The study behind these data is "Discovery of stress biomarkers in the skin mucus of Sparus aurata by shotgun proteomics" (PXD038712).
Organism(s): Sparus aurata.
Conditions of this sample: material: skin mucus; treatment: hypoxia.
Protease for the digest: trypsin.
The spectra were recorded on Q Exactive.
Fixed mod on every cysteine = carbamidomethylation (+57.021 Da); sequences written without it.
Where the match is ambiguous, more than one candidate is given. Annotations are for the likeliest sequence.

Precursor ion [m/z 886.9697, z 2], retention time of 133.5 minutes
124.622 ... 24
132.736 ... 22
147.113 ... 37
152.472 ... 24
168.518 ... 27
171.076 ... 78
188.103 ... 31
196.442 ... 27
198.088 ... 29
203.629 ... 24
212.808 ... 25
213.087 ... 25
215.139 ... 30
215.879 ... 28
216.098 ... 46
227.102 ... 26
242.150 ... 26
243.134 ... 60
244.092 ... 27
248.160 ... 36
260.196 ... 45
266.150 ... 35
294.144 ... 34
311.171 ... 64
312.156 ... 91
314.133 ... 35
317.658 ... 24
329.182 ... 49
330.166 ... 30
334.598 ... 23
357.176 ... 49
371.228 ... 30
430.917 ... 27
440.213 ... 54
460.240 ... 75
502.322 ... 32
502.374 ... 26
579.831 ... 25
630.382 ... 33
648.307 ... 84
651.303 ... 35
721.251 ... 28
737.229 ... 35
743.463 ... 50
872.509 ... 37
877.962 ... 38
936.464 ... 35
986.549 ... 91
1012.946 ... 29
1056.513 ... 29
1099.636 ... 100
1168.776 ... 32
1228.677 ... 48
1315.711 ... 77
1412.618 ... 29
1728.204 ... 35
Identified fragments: 147.11 [y(1)], 260.20 [y(2)], 502.32 [y(4)], 630.38 [y(5)], 743.46 [y(6)], 872.51 [y(7)], 986.55 [y(8)], 1099.64 [y(9)], 1228.68 [y(10)], 1315.71 [y(11)], 216.10 [b(2)], 329.18 [b(3)], 371.23 [y(3)-H2O], 198.09 [b(2)-H2O], 311.17 [b(3)-H2O], 312.16 [b(3)-NH3], 440.21 [b(4)-H2O], 188.10 [a(2)], 877.96 [p-H2O^2], 215.14 [internal LE-CO], 242.15 [internal LQ], 243.13 [internal LE], 244.09 [internal NE], 330.17 [internal SLE], 357.18 [internal ELN]
Likeliest peptide: QSLESELNELQIELK (high)
Molecular formula: C76H129N19O29
Mass error: +2.5 ppm
Intensity explained: 54%
Species: Sparus aurata